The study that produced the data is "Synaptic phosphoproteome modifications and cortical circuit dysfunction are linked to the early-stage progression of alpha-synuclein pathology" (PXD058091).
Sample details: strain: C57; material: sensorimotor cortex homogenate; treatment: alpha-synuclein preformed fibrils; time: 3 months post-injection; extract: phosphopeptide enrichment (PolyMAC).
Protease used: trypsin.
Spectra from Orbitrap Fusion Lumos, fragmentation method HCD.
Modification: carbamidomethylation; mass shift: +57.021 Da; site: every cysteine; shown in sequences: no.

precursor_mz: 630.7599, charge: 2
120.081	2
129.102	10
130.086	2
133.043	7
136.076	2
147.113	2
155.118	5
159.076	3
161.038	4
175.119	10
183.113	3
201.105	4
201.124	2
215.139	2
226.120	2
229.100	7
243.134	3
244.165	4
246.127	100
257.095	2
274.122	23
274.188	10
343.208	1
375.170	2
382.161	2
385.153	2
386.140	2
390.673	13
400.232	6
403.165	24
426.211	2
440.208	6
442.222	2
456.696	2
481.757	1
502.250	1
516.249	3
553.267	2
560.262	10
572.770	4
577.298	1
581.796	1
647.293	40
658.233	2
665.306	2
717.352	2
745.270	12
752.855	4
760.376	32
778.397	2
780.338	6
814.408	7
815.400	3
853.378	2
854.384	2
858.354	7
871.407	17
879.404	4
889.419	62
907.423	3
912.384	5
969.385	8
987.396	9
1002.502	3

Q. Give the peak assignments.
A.
* 175.119 = y(1)
* 274.188 = y(2)
* 658.233 = y(5)
* 745.270 = y(6)
* 858.354 = y(7)
* 987.396 = y(8)
* 274.122 = b(2)
* 403.165 = b(3)
* 516.249 = b(4)
* 343.208 = y(3)-98
* 400.232 = y(4)-98
* 560.262 = y(5)-98
* 647.293 = y(6)-98
* 760.376 = y(7)-98
* 889.419 = y(8)-98
* 969.385 = y(8)-18
* 1002.502 = y(9)-98
* 385.153 = b(3)-18
* 133.043 = a(1)
* 246.127 = a(2)
* 375.170 = a(3)
* 183.113 = internal-LS-18
* 201.124 = internal-LS
* 215.139 = internal-IE-28
* 243.134 = internal-IE

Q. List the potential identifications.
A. CIELSCGS[+79.9663]VR, secure

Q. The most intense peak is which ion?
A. m/z 246.127: a(2), the first 2 residues (CI), charge 1+, minus CO.

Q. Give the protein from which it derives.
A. Sodium/potassium-transporting ATPase subunit alpha-2 (Atp1a2, Q6PIE5), residues 457 to 466.